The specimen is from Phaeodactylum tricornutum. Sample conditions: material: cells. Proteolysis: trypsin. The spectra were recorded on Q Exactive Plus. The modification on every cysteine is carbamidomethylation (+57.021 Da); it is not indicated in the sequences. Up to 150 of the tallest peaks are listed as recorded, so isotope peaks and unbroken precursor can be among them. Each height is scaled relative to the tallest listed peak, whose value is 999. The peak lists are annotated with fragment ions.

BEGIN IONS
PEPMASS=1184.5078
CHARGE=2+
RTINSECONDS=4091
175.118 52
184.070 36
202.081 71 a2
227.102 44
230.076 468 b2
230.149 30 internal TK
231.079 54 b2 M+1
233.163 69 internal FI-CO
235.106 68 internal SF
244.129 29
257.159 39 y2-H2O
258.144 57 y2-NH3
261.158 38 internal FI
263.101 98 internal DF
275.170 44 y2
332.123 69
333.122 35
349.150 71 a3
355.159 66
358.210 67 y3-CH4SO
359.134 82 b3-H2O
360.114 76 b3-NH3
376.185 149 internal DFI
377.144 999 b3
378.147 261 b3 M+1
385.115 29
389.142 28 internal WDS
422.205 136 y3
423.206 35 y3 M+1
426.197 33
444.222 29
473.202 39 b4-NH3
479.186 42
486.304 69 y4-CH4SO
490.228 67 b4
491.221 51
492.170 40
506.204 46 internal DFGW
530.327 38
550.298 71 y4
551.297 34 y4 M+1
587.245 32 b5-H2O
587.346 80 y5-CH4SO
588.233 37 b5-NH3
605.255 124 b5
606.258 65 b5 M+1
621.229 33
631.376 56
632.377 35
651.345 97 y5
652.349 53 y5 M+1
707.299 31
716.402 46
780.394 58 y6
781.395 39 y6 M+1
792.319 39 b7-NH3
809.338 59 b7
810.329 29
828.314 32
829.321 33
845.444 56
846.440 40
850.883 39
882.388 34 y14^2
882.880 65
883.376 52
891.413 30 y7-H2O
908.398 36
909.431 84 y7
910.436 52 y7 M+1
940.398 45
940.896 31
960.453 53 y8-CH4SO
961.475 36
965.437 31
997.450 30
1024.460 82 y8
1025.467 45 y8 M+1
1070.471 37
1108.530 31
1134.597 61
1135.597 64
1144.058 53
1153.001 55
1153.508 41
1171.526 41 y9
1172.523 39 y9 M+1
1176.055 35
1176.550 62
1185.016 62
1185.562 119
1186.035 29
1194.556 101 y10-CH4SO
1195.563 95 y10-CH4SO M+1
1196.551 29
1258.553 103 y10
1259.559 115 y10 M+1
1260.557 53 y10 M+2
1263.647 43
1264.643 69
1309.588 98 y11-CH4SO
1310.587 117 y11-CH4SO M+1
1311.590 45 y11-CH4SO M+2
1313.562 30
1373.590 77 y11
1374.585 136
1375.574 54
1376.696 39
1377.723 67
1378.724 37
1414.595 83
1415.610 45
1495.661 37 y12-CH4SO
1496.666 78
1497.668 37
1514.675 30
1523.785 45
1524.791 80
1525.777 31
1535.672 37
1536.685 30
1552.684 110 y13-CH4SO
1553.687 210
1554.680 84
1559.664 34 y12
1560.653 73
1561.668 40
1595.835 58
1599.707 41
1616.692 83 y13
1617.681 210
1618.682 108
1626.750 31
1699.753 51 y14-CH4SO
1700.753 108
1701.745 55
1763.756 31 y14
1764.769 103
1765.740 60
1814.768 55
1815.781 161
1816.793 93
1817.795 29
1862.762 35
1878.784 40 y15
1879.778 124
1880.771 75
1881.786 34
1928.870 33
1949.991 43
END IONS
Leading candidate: NDFIDFGWDSFDEETKM(+15.99)QK
Reliability: confident
Lower-ranked matches: none in contention
Calculated monoisotopic mass: 2367.0001 Da
Intensity explained: 54%
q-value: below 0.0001
Another precursor seems to contribute: QGM(+15.99)SPEQAFLESSESITGNIVK, 2+, precursor 1184.57. Ions: b3 333.122, y5 530.327, y6 631.376, y11 1134.597, y14 1523.785